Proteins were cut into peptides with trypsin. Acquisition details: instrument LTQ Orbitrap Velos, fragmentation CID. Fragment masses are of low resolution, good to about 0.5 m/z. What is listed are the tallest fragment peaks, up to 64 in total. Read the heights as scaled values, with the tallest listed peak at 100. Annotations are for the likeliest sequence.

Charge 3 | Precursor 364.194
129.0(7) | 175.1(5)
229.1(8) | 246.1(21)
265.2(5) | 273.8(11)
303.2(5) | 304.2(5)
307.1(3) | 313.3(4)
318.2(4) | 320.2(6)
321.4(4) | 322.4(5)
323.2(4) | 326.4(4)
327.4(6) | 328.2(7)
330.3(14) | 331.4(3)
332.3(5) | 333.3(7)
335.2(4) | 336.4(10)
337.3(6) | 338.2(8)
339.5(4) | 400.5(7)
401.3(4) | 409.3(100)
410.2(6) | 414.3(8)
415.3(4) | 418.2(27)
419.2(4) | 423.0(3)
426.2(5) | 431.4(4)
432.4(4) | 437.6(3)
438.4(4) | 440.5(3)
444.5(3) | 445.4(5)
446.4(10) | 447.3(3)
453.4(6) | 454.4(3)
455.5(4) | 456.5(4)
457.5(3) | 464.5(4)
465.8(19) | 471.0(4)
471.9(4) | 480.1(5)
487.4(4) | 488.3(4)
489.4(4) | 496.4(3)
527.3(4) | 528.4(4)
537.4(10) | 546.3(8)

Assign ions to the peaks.
175.1 is y1 +R; 304.2 is y2 +E; 418.2 is y3 +N; 546.3 is y4 +K; 273.8 is y4++; 330.3 is y5++ +L; 409.3 is y7++ +SA; 465.8 is y8++ +L; 246.1 is a2; 419.2 is y3 isotope

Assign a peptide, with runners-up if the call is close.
{"C(+57.02)LSALKNER": "confident, 99%"}

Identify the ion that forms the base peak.
The ion y7++ accounts for m/z 409.3: the last 7 residues (SALKNER), charge 2+.

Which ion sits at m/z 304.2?
The peak at m/z 304.2 is y2: the last 2 residues (ER), charge 1+.

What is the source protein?
6-phosphogluconate dehydrogenase, decarboxylating 1 (GND1, P38720), residues 287 to 295.